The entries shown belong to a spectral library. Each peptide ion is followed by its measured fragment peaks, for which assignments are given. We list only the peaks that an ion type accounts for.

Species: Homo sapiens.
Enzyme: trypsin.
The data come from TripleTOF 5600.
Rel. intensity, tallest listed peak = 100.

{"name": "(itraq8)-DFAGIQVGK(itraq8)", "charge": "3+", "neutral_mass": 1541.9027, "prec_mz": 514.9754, "MZ": [305.212,420.242,451.318,508.338,562.351,567.299,607.412,638.352,695.367], "h": [27,9,100,14,10,6,8,5,26], "ann": ["whole tag","b1","y1","y2","y8 2+","b2","y3","b3","b4"]}
Posterior probability: 0.99

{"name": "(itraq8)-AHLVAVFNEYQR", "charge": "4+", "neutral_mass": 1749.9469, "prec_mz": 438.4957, "MZ": [110.072,136.076,158.092,175.119,286.150,303.179,313.700,376.248,466.238,485.304,513.310,595.287,626.398,709.325,725.464,796.501,895.552], "h": [39,46,13,37,30,46,70,100,37,12,67,22,17,14,77,83,4], "ann": ["immonium H","immonium Y","y1-NH3","y1","y2-NH3","y2","b3 2+","b1","y3","a2","b2","y4","b3","y5","b4","b5","b6"]}
Posterior probability: 0.99